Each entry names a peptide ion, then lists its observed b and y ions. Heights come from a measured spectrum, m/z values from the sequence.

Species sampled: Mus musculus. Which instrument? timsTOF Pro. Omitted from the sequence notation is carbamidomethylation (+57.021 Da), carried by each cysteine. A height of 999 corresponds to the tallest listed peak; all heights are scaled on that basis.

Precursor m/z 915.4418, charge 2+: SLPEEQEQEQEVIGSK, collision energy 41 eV
```
404.250 = 899 y4
427.219 = 514 b4
503.319 = 856 y5
556.261 = 385 b5
632.361 = 885 y6
684.320 = 999 b6
760.420 = 614 y7
813.362 = 714 b7
889.463 = 128 y8
941.421 = 357 b8
1017.521 = 799 y9
1070.464 = 357 b9
```

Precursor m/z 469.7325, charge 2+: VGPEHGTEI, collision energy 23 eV
```
362.192 = 177 y3
383.193 = 159 b4
419.214 = 41 y4
520.251 = 232 b5
556.273 = 381 y5
577.273 = 404 b6
678.321 = 500 b7
685.315 = 200 y6
782.368 = 881 y7
807.363 = 667 b8
839.389 = 999 y8
```

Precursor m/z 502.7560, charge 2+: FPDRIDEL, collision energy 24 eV
```
516.257 = 603 b4
645.357 = 541 y5
744.367 = 739 b6
760.384 = 583 y6
857.436 = 489 y7
873.410 = 999 b7
```

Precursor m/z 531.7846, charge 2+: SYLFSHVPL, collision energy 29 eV
```
364.187 = 767 b3
511.255 = 536 b4
552.314 = 999 y5
699.382 = 244 y6
735.346 = 231 b6
812.466 = 609 y7
```

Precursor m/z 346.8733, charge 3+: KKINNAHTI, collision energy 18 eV
```
335.206 = 939 b6(2+)
370.208 = 860 y3
370.281 = 228 b3
403.735 = 801 b7(2+)
441.246 = 583 y4
454.259 = 732 b8(2+)
455.759 = 999 y8(2+)
484.324 = 772 b4
555.289 = 860 y5
598.367 = 504 b5
669.331 = 267 y6
669.404 = 237 b6
```

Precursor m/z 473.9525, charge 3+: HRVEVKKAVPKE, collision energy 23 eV
```
373.208 = 430 y3
375.224 = 763 b6(2+)
449.790 = 650 y8(2+)
472.277 = 398 y4
474.791 = 544 b8(2+)
524.325 = 317 b9(2+)
543.314 = 154 y5
636.899 = 162 b11(2+)
671.409 = 382 y6
749.442 = 999 b6
1047.642 = 162 b9
```

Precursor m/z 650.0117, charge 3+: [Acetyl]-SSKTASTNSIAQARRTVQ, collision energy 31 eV
```
345.177 = 221 b3
410.196 = 129 b8(2+)
446.225 = 192 b4
453.712 = 95 b9(2+)
503.294 = 60 y4
517.262 = 124 b5
521.809 = 210 y9(2+)
565.325 = 189 y10(2+)
604.294 = 195 b6
622.347 = 210 y11(2+)
672.871 = 105 y12(2+)
716.387 = 894 y13(2+)
751.905 = 655 y14(2+)
802.429 = 999 y15(2+)
819.384 = 131 b8
866.477 = 152 y16(2+)
901.479 = 84 b17(2+)
906.416 = 129 b9
909.993 = 129 y17(2+)
929.528 = 158 y8
```

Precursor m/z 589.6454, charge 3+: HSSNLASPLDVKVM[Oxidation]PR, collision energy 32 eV
```
305.651 = 262 b6(2+)
312.130 = 495 b3
323.689 = 422 y5(2+)
349.167 = 761 b7(2+)
373.223 = 441 y6(2+)
419.207 = 155 y3
426.173 = 834 b4
430.737 = 354 y7(2+)
487.279 = 480 y8(2+)
518.276 = 718 y4
535.805 = 800 y9(2+)
539.257 = 500 b5
579.321 = 276 y10(2+)
610.294 = 402 b6
614.840 = 432 y11(2+)
646.370 = 553 y5
671.382 = 276 y12(2+)
674.865 = 199 b13(2+)
697.326 = 999 b7
745.439 = 461 y6
771.919 = 165 y14(2+)
815.435 = 475 y15(2+)
860.466 = 504 y7
907.463 = 204 b9
973.550 = 194 y8
1022.490 = 359 b10
1070.603 = 242 y9
```

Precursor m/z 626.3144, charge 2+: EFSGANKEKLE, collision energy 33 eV
```
364.150 = 231 b3
389.239 = 312 y3
421.172 = 292 b4
492.209 = 119 b5
518.282 = 443 y4
606.252 = 109 b6
646.377 = 539 y5
734.347 = 112 b7
760.420 = 784 y6
831.457 = 273 y7
863.389 = 299 b8
888.479 = 851 y8
975.511 = 999 y9
991.484 = 495 b9
1104.568 = 129 b10
```

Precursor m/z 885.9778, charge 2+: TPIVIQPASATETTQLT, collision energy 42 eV
```
312.192 = 709 b3
361.208 = 358 y3
411.260 = 530 b4
462.256 = 296 y4
524.344 = 469 b5
563.304 = 401 y5
652.403 = 999 b6
692.346 = 259 y6
749.456 = 62 b7
793.394 = 123 y7
820.493 = 382 b8
864.431 = 284 y8
907.525 = 370 b9
951.463 = 62 y9
978.562 = 111 b10
1079.609 = 271 b11
```

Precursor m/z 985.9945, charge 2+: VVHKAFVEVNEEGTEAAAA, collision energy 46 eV
```
303.166 = 999 y4
336.203 = 836 b3
432.209 = 846 y5
464.298 = 377 b4
533.257 = 703 y6
535.335 = 520 b5
590.278 = 408 y7
682.404 = 591 b6
719.321 = 550 y8
781.472 = 347 b7
848.363 = 408 y9
910.515 = 326 b8
962.406 = 449 y10
1009.583 = 622 b9
```

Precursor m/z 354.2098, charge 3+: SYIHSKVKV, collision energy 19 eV
```
345.250 = 312 y3
349.221 = 846 y6(2+)
405.763 = 999 y7(2+)
472.272 = 142 b8(2+)
473.345 = 272 y4
487.295 = 619 y8(2+)
501.246 = 380 b4
560.377 = 449 y5
697.436 = 522 y6
810.520 = 233 y7
815.441 = 199 b7
```